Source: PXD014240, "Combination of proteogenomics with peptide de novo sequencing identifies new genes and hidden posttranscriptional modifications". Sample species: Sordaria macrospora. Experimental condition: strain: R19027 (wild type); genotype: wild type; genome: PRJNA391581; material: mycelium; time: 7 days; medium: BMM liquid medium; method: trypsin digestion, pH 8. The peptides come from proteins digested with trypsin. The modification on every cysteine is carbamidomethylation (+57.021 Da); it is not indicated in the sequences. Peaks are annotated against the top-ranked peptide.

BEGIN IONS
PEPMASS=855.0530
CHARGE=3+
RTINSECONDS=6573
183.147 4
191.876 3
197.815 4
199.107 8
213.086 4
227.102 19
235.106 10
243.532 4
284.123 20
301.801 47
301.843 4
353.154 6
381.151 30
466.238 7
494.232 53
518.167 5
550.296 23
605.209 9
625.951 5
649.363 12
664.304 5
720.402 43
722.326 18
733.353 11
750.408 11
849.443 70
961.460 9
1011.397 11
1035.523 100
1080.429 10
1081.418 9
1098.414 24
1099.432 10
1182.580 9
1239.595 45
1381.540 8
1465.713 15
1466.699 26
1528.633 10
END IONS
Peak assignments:
550.296,y4
649.363,y5 +V
720.402,y6 +A
849.443,y7 +E
1035.523,y8 +W
1182.580,y9 +F
1239.595,y10 +G
1465.713,y12 +PE
733.353,y12^2
381.151,b4
494.232,b5 +L
722.326,b7 +PM
1011.397,b9 +CE
1098.414,b10 +S
1381.540,b13 +PEG
1528.633,b14 +F
1080.429,b10-18
353.154,a4
466.238,a5
199.107,internal PE-28
227.102,internal PE
284.123,internal PEG
Assignment: DAGHLPMCESPEGFWEAVRDFI
P(correct): 99%
Modified residues: only the fixed ones; Mass error: +2.5 ppm; From protein: AB hydrolase-1 domain-containing protein (SMACR_00027, A0A8S8ZHJ3); Residues: 658-679; Species: Sordaria macrospora; Observed mass: 2562.137 Da; Order not shown by the fragments: D1-H4, P6-M7, C8-E9, P11-E12, R19-I22